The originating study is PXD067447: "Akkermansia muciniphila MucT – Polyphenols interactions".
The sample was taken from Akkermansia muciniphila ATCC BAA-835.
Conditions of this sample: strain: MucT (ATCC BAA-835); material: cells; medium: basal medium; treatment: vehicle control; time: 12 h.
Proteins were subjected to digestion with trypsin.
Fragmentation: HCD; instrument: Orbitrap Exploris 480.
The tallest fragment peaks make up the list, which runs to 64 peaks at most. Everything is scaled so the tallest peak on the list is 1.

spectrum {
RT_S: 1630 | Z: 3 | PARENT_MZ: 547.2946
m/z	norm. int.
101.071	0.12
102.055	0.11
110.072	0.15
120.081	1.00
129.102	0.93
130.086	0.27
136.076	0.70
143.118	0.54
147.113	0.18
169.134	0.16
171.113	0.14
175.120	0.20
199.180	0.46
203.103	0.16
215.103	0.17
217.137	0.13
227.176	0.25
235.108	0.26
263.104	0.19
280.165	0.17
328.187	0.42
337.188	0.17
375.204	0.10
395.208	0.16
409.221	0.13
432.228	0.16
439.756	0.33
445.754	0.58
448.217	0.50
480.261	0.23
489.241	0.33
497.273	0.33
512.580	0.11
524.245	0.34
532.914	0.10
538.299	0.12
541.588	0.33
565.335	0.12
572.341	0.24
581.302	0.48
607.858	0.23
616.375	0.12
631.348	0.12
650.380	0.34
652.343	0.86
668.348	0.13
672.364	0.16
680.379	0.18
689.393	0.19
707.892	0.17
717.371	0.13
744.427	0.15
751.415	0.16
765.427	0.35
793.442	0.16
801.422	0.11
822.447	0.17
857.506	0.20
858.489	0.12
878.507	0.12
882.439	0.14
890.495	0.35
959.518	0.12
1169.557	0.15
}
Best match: FDYATGKLNIIQEK (0.90)
Mods: none
Elemental formula: C75H118N18O23
Matched intensity: 29%
Backbone bonds with an ion: 6 of 13
Protein: GGGtGRT protein (Amuc_1903, B2UNK1)
Residues: 177-190
Protein's organism: Akkermansia muciniphila
Neutral mass: 1638.862 Da
Order not shown by the fragments: F1-D2, T5-K7, N9-E13
Fragment matches:
101.071 immonium Q
102.055 immonium E
120.081 immonium F
129.102 y(1)-H2O
130.086 y(1)-NH3
136.076 immonium Y
147.113 y(1)
235.108 a(2)
263.104 b(2)
572.341 y(10)++
607.858 y(11)++
689.393 y(12)++
744.427 y(6)
857.506 y(7)